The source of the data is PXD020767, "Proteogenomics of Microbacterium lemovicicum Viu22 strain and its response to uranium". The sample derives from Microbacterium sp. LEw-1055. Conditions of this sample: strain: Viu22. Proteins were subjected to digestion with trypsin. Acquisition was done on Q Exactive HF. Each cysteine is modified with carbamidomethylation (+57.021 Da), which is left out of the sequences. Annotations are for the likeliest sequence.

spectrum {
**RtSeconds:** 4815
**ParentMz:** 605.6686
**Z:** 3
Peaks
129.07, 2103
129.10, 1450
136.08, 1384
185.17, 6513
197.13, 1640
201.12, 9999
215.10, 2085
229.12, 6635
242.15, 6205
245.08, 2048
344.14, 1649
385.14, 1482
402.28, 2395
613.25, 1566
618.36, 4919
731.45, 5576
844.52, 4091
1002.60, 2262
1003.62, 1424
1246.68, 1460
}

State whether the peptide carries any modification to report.
The answer is no.

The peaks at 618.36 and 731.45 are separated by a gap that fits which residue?
A residue mass of 113.08, that of leucine or isoleucine (L/I), matches the observed gap of 113.09.

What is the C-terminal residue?
K = lysine.

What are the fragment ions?
b2 = 129.07 | y1-H2O = 129.10 | DL-CO internal = 201.12 | VD internal = 215.10 | DL internal = 229.12 | b3 = 242.15 | DE internal = 245.08 | y3 = 402.28 | y5 = 618.36 | y6 = 731.45 | y7 = 844.52 | y9 = 1002.60 | y11 = 1246.68

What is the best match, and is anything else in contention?
GALVDLDEGTLLTDRVK
Est. probability: 0.99